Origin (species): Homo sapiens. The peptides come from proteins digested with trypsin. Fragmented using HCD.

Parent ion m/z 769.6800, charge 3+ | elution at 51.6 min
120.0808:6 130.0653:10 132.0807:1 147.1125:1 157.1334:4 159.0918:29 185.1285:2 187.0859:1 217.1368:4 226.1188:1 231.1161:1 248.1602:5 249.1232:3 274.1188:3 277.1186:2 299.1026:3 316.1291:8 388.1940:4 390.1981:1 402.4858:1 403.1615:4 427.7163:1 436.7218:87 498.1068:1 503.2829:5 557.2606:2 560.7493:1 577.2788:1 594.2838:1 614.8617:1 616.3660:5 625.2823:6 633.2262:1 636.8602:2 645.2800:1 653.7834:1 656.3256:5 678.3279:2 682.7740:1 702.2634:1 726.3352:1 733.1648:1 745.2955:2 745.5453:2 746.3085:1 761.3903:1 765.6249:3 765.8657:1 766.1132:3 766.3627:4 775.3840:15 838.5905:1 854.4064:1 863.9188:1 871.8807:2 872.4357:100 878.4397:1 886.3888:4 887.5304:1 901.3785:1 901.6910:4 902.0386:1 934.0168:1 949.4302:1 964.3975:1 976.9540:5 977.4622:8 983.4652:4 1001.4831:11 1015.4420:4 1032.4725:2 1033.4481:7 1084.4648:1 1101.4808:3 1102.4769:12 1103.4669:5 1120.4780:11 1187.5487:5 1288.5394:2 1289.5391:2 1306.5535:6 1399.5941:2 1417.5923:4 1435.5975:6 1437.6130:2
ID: ALN(+0.98)GAEVDDFSWEPPTEAETK
Confidence: almost certain
Alternatives: nothing close
Mods: deamidation on N3
Chemical formula: C101H147N23O39
Mass error: -1.9 ppm
Backbone bonds with an ion: 13 of 20
From protein: Protein ZNRD2 (ZNRD2, O60232)
Residues: 2-22
Protein's organism: Homo sapiens
Order not fixed by the main ion series: A1-L2, N3-E6, E17-E19
Fragment annotation: 120.0808 is immonium F | 147.1125 is y1 | 157.1334 is a2 | 159.0918 is immonium W | 185.1285 is b2 | 248.1602 is y2 | 274.1188 is internal SW | 316.1291 is internal WE | 388.1940 is y7++ | 403.1615 is internal SWE | 427.7163 is y8-H2O++ | 436.7218 is y8++ | 557.2606 is b6 | 577.2788 is y5 | 594.2838 is y10++ | 625.2823 is internal PPTEAE | 656.3256 is b7 | 678.3279 is y6 | 775.3840 is y7 | 872.4357 is y8 | 886.3888 is b9 | 983.4652 is y9-H2O | 1001.4831 is y9 | 1015.4420 is b10-H2O | 1033.4481 is b10 | 1102.4769 is b11-H2O | 1103.4669 is b11-NH3 | 1120.4780 is b11 | 1187.5487 is y10 | 1288.5394 is b12-H2O | 1289.5391 is b12-NH3 | 1306.5535 is b12 | 1417.5923 is b13-H2O | 1435.5975 is b13